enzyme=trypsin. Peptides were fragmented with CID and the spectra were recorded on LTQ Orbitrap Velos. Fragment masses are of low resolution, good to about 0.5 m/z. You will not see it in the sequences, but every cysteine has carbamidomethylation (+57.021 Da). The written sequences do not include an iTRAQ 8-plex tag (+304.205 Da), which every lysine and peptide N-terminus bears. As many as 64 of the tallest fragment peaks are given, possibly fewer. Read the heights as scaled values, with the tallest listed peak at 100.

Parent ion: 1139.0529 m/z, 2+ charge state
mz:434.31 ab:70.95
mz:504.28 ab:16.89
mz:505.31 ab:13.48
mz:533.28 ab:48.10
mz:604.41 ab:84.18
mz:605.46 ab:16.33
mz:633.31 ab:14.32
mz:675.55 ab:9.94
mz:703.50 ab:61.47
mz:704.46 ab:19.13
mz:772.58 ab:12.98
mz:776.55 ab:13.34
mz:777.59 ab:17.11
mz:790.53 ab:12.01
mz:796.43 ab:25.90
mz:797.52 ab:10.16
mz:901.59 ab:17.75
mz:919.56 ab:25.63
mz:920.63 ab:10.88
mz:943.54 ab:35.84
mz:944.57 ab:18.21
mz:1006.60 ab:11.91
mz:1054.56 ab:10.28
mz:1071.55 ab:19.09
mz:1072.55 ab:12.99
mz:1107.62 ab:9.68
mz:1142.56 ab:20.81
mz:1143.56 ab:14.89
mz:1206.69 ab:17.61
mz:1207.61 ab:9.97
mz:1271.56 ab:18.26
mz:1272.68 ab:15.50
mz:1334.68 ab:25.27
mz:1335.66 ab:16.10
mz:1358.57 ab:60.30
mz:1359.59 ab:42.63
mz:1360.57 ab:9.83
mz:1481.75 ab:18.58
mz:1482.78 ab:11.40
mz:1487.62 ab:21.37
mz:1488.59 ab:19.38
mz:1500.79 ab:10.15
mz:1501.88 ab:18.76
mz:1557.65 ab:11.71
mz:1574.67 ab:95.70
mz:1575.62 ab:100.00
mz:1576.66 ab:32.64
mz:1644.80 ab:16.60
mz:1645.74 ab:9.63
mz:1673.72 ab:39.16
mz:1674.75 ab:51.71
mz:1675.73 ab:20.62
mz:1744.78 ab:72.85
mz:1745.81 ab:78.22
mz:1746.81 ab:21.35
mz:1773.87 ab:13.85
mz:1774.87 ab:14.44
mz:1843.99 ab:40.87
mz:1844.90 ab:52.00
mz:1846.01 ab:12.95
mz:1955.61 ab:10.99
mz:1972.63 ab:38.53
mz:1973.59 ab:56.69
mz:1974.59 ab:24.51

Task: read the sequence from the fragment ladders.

The neutral mass of the precursor (m/z 1139.0529, 2+) is 2276.091 Da.

Reading the y ions from the C-terminus, with water plus a proton (19.018) as the start:
y ion 504.28: +485.26 = an unresolved gap
y ion 633.31: +129.03 = E
y ion 796.43: +163.12 = Y
y ion 943.54: +147.11 = F
y ion 1071.55: +128.01 = Q
y ion 1142.56: +71.01 = A
y ion 1271.56: +129.00 = E
y ion 1358.57: +87.01 = S
y ion 1487.62: +129.05 = E
y ion 1574.67: +87.05 = S
y ion 1673.72: +99.05 = V
y ion 1744.78: +71.06 = A
y ion 1843.99: +99.21 = V
Delta mass, final y ion to intact peptide (MH+): 433.11 = E with the terminal +304.21

b-ion series, N-terminus onward, starting at 1.007 (a proton):
b1 434.31: +433.30 = E with the terminal +304.21
b2 533.28: +98.97 = V
b3 604.41: +71.13 = A
b4 703.50: +99.09 = V
b5 790.53: +87.03 = S
b6 919.56: +129.03 = E
b7 1006.60: +87.04 = S
b9 1206.69: +200.09 = a gap consistent with A + E, or L/I + S, or T + V
b10 1334.68: +127.99 = Q
b11 1481.75: +147.07 = F
b12 1644.80: +163.05 = Y
b13 1773.87: +129.07 = E
Last b ion to whole peptide (MH+, less water): 485.22 = an unresolved gap

Reading, N- to C-terminus: EVAVSESEAQFYE[485.26 Da] (unresolved stretches are given as masses).

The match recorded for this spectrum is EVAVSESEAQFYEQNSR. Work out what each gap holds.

QNSR accounts for the 485.26 gap (calc. 485.235).
Total: 2276.086 Da calculated, 2276.091 Da from the precursor.

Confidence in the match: confident
Identified fragments: 504.28 y4 | 633.31 y5 | 796.43 y6 | 943.54 y7 | 1071.55 y8 | 1142.56 y9 | 1271.56 y10 | 1358.57 y11 | 1487.62 y12 | 1574.67 y13 | 1673.72 y14 | 1744.78 y15 | 1843.99 y16 | 434.31 b1 | 533.28 b2 | 604.41 b3 | 703.50 b4 | 790.53 b5 | 919.56 b6 | 1006.60 b7 | 1206.69 b9 | 1334.68 b10 | 1481.75 b11 | 1644.80 b12 | 1773.87 b13 | 1054.56 y8-NH3 | 1557.65 y13-NH3 | 772.58 b5-H2O | 901.59 b6-H2O | 675.55 a4 | 1107.62 a8 | 605.46 b3 M+1 | 704.46 b4 M+1 | 797.52 y6 M+1 | 920.63 b6 M+1 | 944.57 y7 M+1 | 1072.55 y8 M+1 | 1143.56 y9 M+1 | 1207.61 b9 M+1 | 1272.68 y10 M+1 | 1335.66 b10 M+1 | 1359.59 y11 M+1 | 1482.78 b11 M+1 | 1488.59 y12 M+1 | 1575.62 y13 M+1 | 1645.74 b12 M+1 | 1745.81 y15 M+1 | 1774.87 b13 M+1 | 1844.90 y16 M+1